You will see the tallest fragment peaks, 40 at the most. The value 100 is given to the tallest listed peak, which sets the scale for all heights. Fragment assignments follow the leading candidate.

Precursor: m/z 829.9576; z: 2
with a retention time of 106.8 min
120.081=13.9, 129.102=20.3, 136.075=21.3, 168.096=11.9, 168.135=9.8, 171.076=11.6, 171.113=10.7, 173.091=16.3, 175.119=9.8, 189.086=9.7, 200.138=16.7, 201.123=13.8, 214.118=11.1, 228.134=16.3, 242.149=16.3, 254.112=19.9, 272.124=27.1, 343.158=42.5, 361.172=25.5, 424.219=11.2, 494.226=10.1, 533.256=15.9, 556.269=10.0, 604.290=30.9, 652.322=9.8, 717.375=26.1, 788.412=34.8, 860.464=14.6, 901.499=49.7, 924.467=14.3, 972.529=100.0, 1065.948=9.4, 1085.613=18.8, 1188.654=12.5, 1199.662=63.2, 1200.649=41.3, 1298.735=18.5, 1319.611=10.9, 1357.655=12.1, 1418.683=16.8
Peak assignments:
y1-H2O 129.102
b2-H2O 171.076
internal AV 171.113
internal TA 173.091
b2 189.086
y2-H2O 200.138
y2-NH3 201.123
internal VN 214.118
internal NI 228.134
b3-H2O 272.124
b4-H2O 343.158
b4 361.172
y5 533.256
b6-H2O 556.269
y6 604.290
y7 717.375
y8 788.412
y9 901.499
y10 972.529
y11 1085.613
y12 1199.662
y13 1298.735
Proposed sequence: STTAVNIALALAEEGAK
Reliability: likely
Also possible: STTAVNLALALAEEGAK, unlikely
Measured neutral mass: 1657.901 Da

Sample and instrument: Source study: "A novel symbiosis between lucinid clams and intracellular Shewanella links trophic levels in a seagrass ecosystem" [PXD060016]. Recorded for this sample: organism: Loripes orbiculatus with symbionts (Candidatus Thiodiazotropha taylori, Shewanella sp.); material: gill tissue; setting: intertidal seagrass sediment. Protease for the digest: trypsin. For these measurements the instrument was Q Exactive HF and fragmentation was done by HCD.